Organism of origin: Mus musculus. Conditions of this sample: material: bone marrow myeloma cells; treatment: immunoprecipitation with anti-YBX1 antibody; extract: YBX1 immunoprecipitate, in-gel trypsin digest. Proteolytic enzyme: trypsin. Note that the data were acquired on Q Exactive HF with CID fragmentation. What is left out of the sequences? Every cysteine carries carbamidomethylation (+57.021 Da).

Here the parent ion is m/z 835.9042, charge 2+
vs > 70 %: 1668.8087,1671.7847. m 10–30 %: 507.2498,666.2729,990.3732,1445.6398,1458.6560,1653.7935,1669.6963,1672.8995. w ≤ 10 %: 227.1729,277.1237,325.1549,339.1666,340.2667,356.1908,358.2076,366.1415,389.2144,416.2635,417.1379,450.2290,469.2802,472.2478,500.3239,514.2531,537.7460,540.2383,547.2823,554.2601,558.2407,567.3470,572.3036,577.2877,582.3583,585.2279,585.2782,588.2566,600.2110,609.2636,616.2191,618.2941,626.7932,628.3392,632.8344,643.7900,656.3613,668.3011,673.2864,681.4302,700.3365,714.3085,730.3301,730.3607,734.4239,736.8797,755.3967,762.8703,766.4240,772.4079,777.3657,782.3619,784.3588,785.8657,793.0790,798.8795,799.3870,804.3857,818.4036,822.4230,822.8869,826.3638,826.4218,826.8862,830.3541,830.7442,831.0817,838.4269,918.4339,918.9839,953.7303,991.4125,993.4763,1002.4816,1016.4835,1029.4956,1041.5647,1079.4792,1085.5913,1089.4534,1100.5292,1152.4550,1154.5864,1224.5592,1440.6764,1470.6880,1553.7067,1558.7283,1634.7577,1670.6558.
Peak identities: 450.2290 -> y4 | 507.2498 -> y5 | 830.3541 -> y7 | 990.3732 -> y8 | 1089.4534 -> y9 | 609.2636 -> y10^2 | 666.2729 -> y11^2 | 227.1729 -> b2 | 582.3583 -> b5 | 681.4302 -> b6 | 714.3085 -> y12-NH3^2 | 826.8862 -> precursor-H2O^2
Matches:
- IILNQVCYCGSTSR - 90%
Precursor error: +1.3 ppm | Explained intensity: 14% | Cleavages seen: 8 of 13 | Taxon: Mus musculus | Neutral mass: 1669.794 Da | Order not fixed by the main ion series: Y8-C9, S11-R14